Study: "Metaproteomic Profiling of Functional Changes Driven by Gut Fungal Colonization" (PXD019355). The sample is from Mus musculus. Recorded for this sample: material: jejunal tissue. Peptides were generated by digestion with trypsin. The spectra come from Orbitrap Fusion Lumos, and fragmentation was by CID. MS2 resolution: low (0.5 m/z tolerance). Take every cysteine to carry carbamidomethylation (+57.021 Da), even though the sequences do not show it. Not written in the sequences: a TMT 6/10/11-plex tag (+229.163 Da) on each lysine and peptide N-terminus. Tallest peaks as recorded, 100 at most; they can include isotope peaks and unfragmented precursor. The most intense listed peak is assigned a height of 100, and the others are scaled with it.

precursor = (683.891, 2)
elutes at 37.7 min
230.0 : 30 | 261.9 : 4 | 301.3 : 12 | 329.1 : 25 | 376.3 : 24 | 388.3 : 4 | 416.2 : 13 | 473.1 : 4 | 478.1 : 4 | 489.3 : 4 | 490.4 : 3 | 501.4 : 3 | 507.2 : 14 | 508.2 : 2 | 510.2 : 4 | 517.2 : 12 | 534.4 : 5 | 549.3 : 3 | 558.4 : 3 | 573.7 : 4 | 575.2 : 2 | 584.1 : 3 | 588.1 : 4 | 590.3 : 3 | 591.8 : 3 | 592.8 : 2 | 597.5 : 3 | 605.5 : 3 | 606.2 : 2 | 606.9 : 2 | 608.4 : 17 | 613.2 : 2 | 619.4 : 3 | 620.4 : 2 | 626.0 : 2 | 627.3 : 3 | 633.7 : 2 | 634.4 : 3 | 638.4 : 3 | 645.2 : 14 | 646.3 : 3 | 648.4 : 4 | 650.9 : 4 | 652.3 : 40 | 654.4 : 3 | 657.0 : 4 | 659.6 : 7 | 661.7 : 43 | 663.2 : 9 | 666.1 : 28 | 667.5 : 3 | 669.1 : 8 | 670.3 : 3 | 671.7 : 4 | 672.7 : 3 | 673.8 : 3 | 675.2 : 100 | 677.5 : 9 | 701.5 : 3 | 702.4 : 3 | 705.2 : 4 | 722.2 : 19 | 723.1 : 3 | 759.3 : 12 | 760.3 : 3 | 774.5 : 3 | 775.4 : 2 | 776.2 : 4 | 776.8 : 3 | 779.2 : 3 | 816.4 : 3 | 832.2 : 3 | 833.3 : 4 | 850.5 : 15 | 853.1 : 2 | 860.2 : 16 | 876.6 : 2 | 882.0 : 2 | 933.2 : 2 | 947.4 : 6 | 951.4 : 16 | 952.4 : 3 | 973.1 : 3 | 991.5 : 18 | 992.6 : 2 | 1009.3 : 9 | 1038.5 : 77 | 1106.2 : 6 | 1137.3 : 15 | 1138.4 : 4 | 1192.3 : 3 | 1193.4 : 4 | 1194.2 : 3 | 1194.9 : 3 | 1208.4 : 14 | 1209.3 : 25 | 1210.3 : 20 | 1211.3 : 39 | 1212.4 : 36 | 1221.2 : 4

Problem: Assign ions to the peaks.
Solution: 301.3: a(1); 329.1: b(1); 376.3: y(1); 388.3: a(2); 416.2: b(2); 507.2: y(2); 508.2: y(2) iso1; 517.2: b(3); 590.3: y(3)-H2O; 608.4: y(3); 627.3: b(4)-H2O; 645.2: b(4); 646.3: b(4) iso1; 675.2: p-H2O²⁺; 705.2: y(4)-NH3; 722.2: y(4); 723.1: y(4) iso1; 759.3: b(5); 760.3: b(5) iso1; 833.3: y(5)-NH3; 850.5: y(5); 860.2: b(6); 951.4: y(6); 952.4: y(6) iso1; 991.5: b(7); 992.6: b(7) iso1; 1038.5: y(7)

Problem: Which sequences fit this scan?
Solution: VSTQNTMK
Match probability: 0.99

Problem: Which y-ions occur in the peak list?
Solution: y1, y2, y3, y4, y5, y6 and y7.

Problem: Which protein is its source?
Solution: Xanthine dehydrogenase/oxidase (Xdh, Q00519), residues 767 to 774.

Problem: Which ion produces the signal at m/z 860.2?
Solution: The peak at m/z 860.2 belongs to b(6), i.e. the first 6 residues (VSTQNT), charge 1+.